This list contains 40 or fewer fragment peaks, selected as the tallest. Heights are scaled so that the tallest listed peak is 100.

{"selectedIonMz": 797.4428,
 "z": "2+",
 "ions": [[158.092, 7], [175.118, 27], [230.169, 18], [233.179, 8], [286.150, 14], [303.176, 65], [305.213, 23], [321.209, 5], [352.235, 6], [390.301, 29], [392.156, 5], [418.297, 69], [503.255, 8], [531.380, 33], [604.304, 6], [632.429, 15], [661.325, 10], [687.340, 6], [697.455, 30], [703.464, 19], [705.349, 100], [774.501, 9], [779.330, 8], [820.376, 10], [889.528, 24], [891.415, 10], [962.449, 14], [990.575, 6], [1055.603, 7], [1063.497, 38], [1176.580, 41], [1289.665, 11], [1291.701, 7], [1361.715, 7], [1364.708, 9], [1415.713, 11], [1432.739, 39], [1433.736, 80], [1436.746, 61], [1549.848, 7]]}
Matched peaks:
175.12 → y_1 +R
303.18 → y_2 +Q
503.26 → y_4 +AE
604.30 → y_5 +T
705.35 → y_6 +T
820.38 → y_7 +D
891.42 → y_8 +A
962.45 → y_9 +A
1063.50 → y_10 +T
1176.58 → y_11 +I
418.30 → b_1 +[TMTpro]-L
531.38 → b_2 +I
632.43 → b_3 +T
703.46 → b_4 +A
774.50 → b_5 +A
889.53 → b_6 +D
990.58 → b_7 +T
1291.70 → b_10 +TAE
158.09 → y_1-17
286.15 → y_2-17
687.34 → y_6-18
390.30 → a_1
305.21 → cleaved tag
Call: [TMTpro]-LITAADTTAEQR (almost certain)
Mods: a TMTpro tag on the N-terminus; Formula: C61[13C]7H117N17[15N]2O24; Monoisotopic mass: 1592.8694 Da; Precursor mass error: +1.0 ppm; Explained intensity: 64%; Bonds covered: 10 of 11; Protein's organism: Mus musculus; Neutral mass: 1592.871 Da; Stretches of unproven order: A9-E10

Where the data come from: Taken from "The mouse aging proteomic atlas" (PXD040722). Sampled organism(s): Mus musculus. Proteins were digested with trypsin. Acquisition was done on Orbitrap Fusion Lumos.